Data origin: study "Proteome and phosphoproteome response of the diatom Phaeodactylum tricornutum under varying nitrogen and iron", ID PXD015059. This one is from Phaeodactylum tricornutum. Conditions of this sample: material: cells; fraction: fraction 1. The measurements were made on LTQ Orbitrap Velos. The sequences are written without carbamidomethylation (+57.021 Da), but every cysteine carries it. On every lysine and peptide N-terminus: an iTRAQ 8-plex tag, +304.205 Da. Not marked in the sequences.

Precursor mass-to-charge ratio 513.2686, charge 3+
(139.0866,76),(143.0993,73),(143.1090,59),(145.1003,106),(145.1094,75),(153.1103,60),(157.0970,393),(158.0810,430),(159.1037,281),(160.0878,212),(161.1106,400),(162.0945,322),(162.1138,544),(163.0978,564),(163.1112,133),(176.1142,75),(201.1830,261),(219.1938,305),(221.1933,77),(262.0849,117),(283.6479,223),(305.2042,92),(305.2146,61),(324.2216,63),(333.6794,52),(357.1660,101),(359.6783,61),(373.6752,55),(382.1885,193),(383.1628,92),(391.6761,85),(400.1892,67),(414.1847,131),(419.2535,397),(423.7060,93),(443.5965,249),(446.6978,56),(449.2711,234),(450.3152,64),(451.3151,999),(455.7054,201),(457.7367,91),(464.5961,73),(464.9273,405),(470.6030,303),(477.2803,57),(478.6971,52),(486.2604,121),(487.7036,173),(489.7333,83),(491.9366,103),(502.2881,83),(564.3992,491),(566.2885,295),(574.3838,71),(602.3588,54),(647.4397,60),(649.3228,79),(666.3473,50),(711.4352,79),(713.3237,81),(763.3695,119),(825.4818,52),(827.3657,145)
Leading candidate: NM[Oxidation]M[Oxidation]NM[Oxidation]LK
ID confidence: near certain
Monoisotopic mass: 1536.7924 Da
Precursor error: -5.5 ppm
Share of listed intensity explained: 27%
Observed mass: 1536.784 Da
Marked peaks:
y1 +K 451.3151
y2 +L 564.3992
y3 +M[Oxidation] 711.4352
y4 +N 825.4818
b1 +N 419.2535
b2 +M[Oxidation] 566.2885
b3 +M[Oxidation] 713.3237
b4 +N 827.3657
y3-64 647.4397
b2-64 502.2881
b3-64 649.3228
b4-64 763.3695
parent-64^3 491.9366
whole tag 305.2146